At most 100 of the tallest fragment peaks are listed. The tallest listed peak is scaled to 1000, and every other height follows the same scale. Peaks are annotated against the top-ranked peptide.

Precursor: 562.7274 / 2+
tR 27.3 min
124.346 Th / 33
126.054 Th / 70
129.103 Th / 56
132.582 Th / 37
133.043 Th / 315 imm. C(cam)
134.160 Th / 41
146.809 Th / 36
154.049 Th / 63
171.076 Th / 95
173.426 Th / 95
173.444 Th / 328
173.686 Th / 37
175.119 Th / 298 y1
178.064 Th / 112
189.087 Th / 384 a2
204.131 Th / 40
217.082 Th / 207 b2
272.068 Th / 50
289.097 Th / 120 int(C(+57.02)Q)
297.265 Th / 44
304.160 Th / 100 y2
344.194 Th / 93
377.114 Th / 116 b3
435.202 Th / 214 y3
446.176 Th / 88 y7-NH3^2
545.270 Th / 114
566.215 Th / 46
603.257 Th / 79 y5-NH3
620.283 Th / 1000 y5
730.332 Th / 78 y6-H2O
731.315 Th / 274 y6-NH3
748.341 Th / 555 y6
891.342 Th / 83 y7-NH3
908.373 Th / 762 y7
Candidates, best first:
#1 SEC(+57.02)QGQMER (confidence 99%)
Mods: carbamidomethylation on C3
Backbone bonds with an ion: 6 of 8
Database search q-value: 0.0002
Order taken from the database: S1-E2, G5-Q6

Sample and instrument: Material from Mus musculus was analysed. Conditions of this sample: material: testis lysate; treatment: SLX/SLXL1 antibody immunoprecipitation. Digestion protease: trypsin. Fragment ions were generated by HCD.